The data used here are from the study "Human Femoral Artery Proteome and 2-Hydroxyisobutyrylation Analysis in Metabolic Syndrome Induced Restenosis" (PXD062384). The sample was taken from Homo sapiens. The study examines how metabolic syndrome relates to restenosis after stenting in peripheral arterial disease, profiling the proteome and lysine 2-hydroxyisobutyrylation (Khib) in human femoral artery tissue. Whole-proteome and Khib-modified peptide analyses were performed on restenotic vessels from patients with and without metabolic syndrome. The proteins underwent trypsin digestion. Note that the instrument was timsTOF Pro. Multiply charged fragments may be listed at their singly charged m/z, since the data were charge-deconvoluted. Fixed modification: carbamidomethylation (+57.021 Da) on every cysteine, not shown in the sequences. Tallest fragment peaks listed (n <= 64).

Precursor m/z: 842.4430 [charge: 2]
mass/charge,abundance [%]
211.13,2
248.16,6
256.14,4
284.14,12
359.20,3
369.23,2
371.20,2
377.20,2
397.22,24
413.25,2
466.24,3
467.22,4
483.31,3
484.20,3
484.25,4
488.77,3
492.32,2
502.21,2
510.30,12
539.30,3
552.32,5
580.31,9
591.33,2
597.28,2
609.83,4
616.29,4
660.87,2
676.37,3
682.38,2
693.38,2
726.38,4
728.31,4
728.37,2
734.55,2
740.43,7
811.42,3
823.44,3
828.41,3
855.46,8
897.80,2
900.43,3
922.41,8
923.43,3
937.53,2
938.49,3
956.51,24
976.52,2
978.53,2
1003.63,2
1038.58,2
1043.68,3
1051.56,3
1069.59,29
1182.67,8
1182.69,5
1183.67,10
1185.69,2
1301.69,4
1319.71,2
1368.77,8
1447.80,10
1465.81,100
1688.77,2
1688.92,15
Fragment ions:
* 248.16 = y2 +TK
* 377.20 = y3 +E
* 740.43 = y6 +HIL
* 855.46 = y7 +D
* 956.51 = y8 +T
* 1069.59 = y9 +L
* 1182.67 = y10 +I
* 1368.77 = y11 +W
* 1465.81 = y12 +P
* 502.21 = b4
* 728.37 = b6 +IL
* 359.20 = y3-H2O
* 938.49 = y8-H2O
* 1051.56 = y9-H2O
* 676.37 = y11-NH3(2+)
* 1447.80 = y12-H2O
* 484.20 = b4-H2O
* 597.28 = b5-H2O
* 811.42 = b7-H2O
* 284.14 = int. PW
* 397.22 = int. PWI
* 726.38 = int. PWILTD
* 1183.67 = y10 13C
Candidate: SMPWILTDHILETK
Estimated confidence: secure
Not ruled out: none
Chemical formula: C77H122N18O22S | Theoretical neutral mass: 1682.8702 Da | Precursor mass error: +0.8 ppm | Intensity explained: 65% | Cleavages seen: 9 of 13 | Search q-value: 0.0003 | Precursor neutral mass: 1682.871 Da | Order taken from the database: S1-M2, H9-L11, T13-K14